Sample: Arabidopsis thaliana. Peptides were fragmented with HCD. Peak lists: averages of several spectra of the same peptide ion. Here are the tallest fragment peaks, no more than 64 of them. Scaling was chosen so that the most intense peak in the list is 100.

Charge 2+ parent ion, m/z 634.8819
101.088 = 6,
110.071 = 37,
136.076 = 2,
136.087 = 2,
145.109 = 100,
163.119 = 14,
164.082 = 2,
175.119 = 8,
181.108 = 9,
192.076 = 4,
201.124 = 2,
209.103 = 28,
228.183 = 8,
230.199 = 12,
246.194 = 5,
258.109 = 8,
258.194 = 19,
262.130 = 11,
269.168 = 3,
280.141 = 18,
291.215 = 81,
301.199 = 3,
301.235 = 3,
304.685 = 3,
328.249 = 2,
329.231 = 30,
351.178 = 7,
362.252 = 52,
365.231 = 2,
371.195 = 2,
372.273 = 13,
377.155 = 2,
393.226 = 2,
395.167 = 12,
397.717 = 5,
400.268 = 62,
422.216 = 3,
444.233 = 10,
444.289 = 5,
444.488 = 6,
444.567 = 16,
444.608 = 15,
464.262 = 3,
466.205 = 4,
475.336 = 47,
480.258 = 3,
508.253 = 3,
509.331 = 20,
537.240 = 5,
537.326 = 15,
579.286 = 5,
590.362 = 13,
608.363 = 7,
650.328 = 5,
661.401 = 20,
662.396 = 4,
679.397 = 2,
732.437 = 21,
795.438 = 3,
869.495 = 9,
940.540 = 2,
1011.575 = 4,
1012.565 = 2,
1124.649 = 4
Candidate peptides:
1. (itraq4)-IAAHAADLAK(itraq4) | very strong
Monoisotopic mass: 1267.7492 Da
Source protein: Phosphomethylpyrimidine synthase, chloroplastic (THIC, O82392)
Taxon: Arabidopsis thaliana
Residues the ladder does not order: none
Interpreted peaks:
291.22: y1
362.25: y2
475.34: y3
590.36: y4
661.40: y5
732.44: y6
869.50: y7
940.54: y8
1011.58: y9
258.19: b1
329.23: b2
400.27: b3
537.33: b4
608.36: b5
304.69: b5(2+)
679.40: b6
397.72: b7(2+)
230.20: a1
301.24: a2
372.27: a3
509.33: a4
181.11: internal-AH-28
209.10: internal-AH
258.11: internal-AAD
280.14: internal-AAH
351.18: internal-AAHA
371.20: internal-AADL
395.17: internal-HAAD
110.07: imm H
145.11: cleaved tag
662.40: y5 isotope
1012.57: y9 isotope